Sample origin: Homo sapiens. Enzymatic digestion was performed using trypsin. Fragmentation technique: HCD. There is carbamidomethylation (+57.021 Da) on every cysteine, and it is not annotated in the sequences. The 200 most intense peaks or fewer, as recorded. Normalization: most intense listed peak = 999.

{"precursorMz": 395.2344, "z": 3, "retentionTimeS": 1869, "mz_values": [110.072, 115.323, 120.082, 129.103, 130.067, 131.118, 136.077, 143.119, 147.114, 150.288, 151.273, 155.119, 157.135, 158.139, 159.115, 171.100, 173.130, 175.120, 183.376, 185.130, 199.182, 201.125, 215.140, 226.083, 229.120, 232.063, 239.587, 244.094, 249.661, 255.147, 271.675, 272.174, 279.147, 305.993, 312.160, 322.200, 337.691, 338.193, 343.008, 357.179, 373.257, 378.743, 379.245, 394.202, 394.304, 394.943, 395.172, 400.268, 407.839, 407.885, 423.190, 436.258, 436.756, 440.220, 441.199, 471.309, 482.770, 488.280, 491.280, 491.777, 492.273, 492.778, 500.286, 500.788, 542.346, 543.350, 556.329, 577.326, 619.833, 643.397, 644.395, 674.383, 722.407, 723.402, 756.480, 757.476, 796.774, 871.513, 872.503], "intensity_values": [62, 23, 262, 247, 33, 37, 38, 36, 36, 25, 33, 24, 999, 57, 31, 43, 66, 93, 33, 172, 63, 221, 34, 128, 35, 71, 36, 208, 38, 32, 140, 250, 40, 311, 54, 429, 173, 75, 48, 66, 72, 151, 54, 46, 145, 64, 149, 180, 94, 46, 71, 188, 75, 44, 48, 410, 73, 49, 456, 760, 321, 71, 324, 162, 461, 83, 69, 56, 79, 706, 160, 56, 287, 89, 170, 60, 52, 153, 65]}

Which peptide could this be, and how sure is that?
ALQDITAAKPR [almost certain]

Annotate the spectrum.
[(157.135, "a2"), (491.777, "y9-17^2+"), (643.397, "y6"), (542.346, "y5"), (491.280, "y9-18^2+"), (322.200, "y6^2+"), (471.309, "y4"), (500.286, "y9^2+"), (272.174, "y2"), (201.125, "int DI-28"), (244.094, "int QD"), (436.258, "y8^2+"), (400.268, "y3"), (185.130, "b2"), (756.480, "y7"), (500.788, "y9^2+ M+1"), (644.395, "y6 M+1"), (871.513, "y8"), (378.743, "y7^2+"), (271.675, "y5^2+"), (175.120, "y1"), (543.350, "y5 M+1"), (436.756, "y8^2+ M+1"), (357.179, "int LQD"), (158.139, "a2 M+1"), (379.245, "y7^2+ M+1"), (229.120, "int DI"), (215.140, "int IT"), (255.147, "y2-17")]

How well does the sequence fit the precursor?
The calculated value is m/z 395.2313, and the resulting error is +7.8 ppm.

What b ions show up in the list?
b2.